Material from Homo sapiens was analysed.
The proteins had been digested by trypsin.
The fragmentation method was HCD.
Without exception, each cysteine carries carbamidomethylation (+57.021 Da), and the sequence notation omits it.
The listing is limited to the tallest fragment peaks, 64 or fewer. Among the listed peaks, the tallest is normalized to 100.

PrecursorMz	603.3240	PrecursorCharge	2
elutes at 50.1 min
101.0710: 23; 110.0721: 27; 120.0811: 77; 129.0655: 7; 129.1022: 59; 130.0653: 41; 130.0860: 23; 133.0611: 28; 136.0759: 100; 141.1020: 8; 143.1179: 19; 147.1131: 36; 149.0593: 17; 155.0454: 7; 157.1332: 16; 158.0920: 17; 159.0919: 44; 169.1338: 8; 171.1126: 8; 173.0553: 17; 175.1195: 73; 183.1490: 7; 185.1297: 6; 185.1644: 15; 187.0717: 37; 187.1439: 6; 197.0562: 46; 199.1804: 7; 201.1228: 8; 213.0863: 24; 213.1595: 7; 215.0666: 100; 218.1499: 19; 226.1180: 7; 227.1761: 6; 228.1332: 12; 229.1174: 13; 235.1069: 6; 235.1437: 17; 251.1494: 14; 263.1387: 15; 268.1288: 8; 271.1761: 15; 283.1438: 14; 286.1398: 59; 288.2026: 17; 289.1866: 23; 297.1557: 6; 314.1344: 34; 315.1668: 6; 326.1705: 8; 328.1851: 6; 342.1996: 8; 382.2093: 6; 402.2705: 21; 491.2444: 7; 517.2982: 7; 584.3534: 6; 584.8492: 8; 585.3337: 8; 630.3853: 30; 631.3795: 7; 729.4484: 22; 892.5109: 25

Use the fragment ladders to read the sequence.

Precursor neutral mass is 1204.633 Da (m/z 603.3240, charge state 2+).

Stepping through the y ions from the C-terminus, beginning from water plus a proton (19.018):
y1 147.1131: +128.0953 = K
y2 218.1499: +71.0368 = A
y3 289.1866: +71.0367 = A
y4 402.2705: +113.0839 = L/I
y5 517.2982: +115.0277 = D
y6 630.3853: +113.0871 = L/I
y7 729.4484: +99.0631 = V
y8 892.5109: +163.0625 = Y
Remaining mass between the last y ion and MH+: 313.13 = a stretch of undetermined residues

b series read N-terminus first; origin at a proton (1.007):
b? 215.0666: +214.0593 = a stretch of undetermined residues
b? 314.1344: +99.0678 = V

What the steps support is [gap 214.0593]VYVLDLAAK; they leave the rest open. L is written for L/I.

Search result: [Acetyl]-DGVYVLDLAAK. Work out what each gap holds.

214.0593 Da is [Acetyl]-DG, whose residues add up to 214.059.
Its calculated mass is 1204.634 Da, and the precursor gives 1204.633.

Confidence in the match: 0.99
What each peak is: 136.0759 [immonium Y], 215.0666 [b2], 129.1022 [y1-H2O], 286.1398 [a3], 197.0562 [b2-H2O], 187.0717 [a2], 147.1131 [y1], 314.1344 [b3], 630.3853 [y6], 892.5109 [y8], 289.1866 [y3], 130.0860 [y1-NH3], 729.4484 [y7], 402.2705 [y4], 218.1499 [y2], 235.1437 [internal-VY-CO], 157.1332 [internal-LA-CO], 185.1644 [internal-VL-CO], 263.1387 [internal-VY], 271.1761 [y3-H2O], 229.1174 [internal-LD], 201.1228 [y2-NH3], 342.1996 [internal-LDL], 517.2982 [y5], 213.1595 [internal-VL], 328.1851 [internal-VLD], 185.1297 [internal-LA]